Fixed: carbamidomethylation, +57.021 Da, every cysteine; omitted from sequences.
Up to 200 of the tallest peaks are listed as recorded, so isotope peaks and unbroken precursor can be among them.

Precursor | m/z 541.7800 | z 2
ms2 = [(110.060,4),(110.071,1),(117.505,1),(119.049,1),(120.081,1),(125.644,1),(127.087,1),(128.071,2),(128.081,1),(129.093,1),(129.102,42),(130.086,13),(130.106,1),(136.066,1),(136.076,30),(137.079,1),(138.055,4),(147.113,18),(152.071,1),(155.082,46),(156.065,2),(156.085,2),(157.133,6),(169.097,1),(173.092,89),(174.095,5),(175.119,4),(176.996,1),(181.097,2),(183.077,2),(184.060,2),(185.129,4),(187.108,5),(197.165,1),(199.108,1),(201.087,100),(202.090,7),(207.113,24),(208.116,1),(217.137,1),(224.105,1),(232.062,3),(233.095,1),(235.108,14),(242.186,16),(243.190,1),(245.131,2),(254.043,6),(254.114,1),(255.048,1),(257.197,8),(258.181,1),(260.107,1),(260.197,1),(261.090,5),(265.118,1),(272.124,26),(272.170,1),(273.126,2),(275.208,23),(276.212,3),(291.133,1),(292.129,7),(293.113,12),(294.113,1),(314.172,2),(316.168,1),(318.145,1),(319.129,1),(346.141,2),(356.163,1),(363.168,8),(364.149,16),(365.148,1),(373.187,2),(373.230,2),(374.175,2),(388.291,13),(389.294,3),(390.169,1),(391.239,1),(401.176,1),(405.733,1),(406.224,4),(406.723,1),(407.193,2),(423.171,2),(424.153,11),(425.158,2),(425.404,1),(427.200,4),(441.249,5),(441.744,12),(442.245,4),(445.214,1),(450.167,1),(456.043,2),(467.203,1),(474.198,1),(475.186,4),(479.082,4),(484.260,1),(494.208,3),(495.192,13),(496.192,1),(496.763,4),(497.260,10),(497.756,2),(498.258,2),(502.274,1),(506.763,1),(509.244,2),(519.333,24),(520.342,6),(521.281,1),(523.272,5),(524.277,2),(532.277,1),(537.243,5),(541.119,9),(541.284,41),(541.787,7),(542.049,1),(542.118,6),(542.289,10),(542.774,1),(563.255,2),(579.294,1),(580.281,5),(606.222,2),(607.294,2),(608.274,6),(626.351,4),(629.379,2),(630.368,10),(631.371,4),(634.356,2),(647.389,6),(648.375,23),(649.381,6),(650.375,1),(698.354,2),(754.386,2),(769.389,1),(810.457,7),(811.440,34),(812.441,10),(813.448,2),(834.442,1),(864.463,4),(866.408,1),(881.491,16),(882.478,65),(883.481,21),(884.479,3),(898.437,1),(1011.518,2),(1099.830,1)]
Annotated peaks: [(129.102, "y1-H2O+"), (130.086, "y1-NH3+"), (130.106, "y1-H2O+ M+1"), (136.076, "Y immonium"), (137.079, "Y immonium M+1"), (147.113, "y1+"), (173.092, "a2+"), (174.095, "a2+ M+1"), (183.077, "b2-H2O+"), (201.087, "b2+"), (202.090, "b2+ M+1"), (207.113, "int. AY-CO"), (208.116, "int. AY-CO M+1"), (217.137, "int. ML-CO"), (233.095, "int. Q[Deamidated]M-CO"), (235.108, "int. AY"), (242.186, "int. LK"), (243.190, "int. LK M+1"), (245.131, "int. ML"), (254.114, "b3-H2O+"), (257.197, "y2-H2O+"), (258.181, "y2-NH3+"), (261.090, "int. Q[Deamidated]M"), (265.118, "int. YQ[Deamidated]-CO"), (272.124, "b3+"), (273.126, "b3+ M+1"), (275.208, "y2+"), (276.212, "y2+ M+1"), (293.113, "int. YQ[Deamidated]"), (346.141, "int. EAY-H2O"), (364.149, "int. EAY"), (373.230, "int. MLK"), (374.175, "int. Q[Deamidated]ML"), (388.291, "y3+"), (389.294, "y3+ M+1"), (406.224, "y6++"), (406.723, "y6++ M+1"), (424.153, "int. YQ[Deamidated]M"), (425.158, "int. YQ[Deamidated]M M+1"), (441.744, "y7++"), (442.245, "y7++ M+1"), (495.192, "int. AYQ[Deamidated]M"), (496.192, "int. AYQ[Deamidated]M M+1"), (497.260, "y8-H2O++"), (502.274, "int. Q[Deamidated]MLK"), (519.333, "y4+"), (648.375, "y5+"), (649.381, "y5+ M+1"), (811.440, "y6+"), (812.441, "y6+ M+1"), (813.448, "y6+ M+2"), (882.478, "y7+"), (883.481, "y7+ M+1"), (884.479, "y7+ M+2"), (1011.518, "y8+")]
Call: AEAYQ[Deamidated]MLKK
Confidence in the match: high, 99%
Runners-up: none in contention
Mods: deamidation on Q5; Elemental formula: C48H79N11O15S; Calculated monoisotopic mass: 1081.5478 Da; Intensity explained: 67%; Protein match: ADP-ribosylation factor-binding protein GGA1 (GGA1, Q9UJY5); Location: 133-141; Protein's organism: Homo sapiens; Neutral mass: 1081.545 Da; Order taken from the database: none

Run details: The sample is from Homo sapiens. Acquired with HCD fragmentation.